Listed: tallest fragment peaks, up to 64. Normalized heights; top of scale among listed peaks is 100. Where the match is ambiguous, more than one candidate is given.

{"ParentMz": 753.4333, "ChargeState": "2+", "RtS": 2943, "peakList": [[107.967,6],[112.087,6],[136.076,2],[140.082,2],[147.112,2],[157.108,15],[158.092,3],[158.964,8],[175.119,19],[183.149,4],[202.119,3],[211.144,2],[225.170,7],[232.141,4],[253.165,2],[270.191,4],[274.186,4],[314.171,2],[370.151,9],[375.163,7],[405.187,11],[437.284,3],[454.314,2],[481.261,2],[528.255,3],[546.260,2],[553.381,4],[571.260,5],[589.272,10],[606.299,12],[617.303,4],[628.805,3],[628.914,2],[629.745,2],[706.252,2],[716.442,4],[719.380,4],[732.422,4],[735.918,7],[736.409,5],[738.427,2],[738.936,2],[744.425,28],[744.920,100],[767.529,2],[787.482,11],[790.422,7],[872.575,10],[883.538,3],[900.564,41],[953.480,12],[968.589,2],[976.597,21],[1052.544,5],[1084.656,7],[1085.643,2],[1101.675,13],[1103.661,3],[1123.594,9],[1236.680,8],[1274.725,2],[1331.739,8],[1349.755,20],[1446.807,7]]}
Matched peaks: 175.119 (y1 +R), 232.141 (y2 +G), 606.299 (y5 +PSW[Trp->Kynurenin]), 719.380 (y6 +L), 790.422 (y7 +A), 953.480 (y8 +Y), 1052.544 (y9 +V), 1123.594 (y10 +A), 1236.680 (y11 +L), 1349.755 (y12 +L), 270.191 (b2 +RL), 454.314 (b4 +LA), 553.381 (b5 +V), 716.442 (b6 +Y), 787.482 (b7 +A), 900.564 (b8 +L), 1084.656 (b10 +PS), 1274.725 (b11 +W[Trp->Kynurenin]), 1331.739 (b12 +G), 157.108 (y1-H2O), 158.092 (y1-NH3), 405.187 (y3-NH3), 589.272 (y5-NH3), 253.165 (b2-NH3), 437.284 (b4-NH3), 883.538 (b8-NH3), 872.575 (a8), 744.425 (p-H2O 2+), 744.920 (p-NH3 2+), 183.149 (int. LP-CO), 211.144 (int. LP), 375.163 (int. PSW[Trp->Kynurenin]), 112.087 (imm. R-NH3), 136.076 (imm. Y)
What it could be:
1) RLLAVYALPSW[Trp->Kynurenin]GR (prob. 90%)
Mods: oxidation to kynurenine on W11; Formula: C70H112N20O17; Mass error: +0.4 ppm; Share of listed intensity explained: 74%; Bonds covered: 11 of 12; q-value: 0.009; From protein: E3 ubiquitin-protein ligase RNF31 (RNF31, Q96EP0); Protein positions: 646-658; Neutral mass: 1504.852 Da; Residues whose order the peaks leave open: P9-S10

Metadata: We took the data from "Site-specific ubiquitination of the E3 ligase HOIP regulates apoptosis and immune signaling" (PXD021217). organism=Homo sapiens. Recorded for this sample: strain: HEK293T; material: cells; extract: GST-linear TUBE pulldown, in-gel tryptic digest. Digest: trypsin. Instrument and fragmentation method: Q Exactive, HCD.